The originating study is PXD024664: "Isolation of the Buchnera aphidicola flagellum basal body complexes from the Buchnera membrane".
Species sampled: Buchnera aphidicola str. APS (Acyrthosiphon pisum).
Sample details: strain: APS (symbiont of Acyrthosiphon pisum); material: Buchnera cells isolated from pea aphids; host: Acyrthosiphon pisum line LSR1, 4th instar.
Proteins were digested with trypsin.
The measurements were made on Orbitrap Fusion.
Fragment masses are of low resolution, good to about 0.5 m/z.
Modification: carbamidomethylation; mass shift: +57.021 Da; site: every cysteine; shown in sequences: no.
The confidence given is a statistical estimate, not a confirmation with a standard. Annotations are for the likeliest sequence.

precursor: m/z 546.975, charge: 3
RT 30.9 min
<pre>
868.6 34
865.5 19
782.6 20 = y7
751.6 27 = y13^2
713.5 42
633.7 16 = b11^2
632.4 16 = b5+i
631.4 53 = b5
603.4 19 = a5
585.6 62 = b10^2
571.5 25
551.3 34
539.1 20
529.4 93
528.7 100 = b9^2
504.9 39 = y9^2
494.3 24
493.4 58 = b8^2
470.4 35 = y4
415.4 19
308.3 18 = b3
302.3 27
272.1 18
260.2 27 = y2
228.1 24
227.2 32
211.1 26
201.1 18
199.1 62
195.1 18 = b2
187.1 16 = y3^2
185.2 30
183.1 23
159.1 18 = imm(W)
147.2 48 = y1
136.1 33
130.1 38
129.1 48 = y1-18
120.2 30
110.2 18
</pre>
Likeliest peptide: HGIWHPEQAIPIIK
Confidence in the match: 99%
Formula: C78H119N21O18 | Monoisotopic mass: 1637.9042 Da | Matched intensity: 48% | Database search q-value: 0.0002 | Protein: Diaminopimelate decarboxylase (lysA, P57513) | Residues the ladder does not order: W4-H5, P6-E7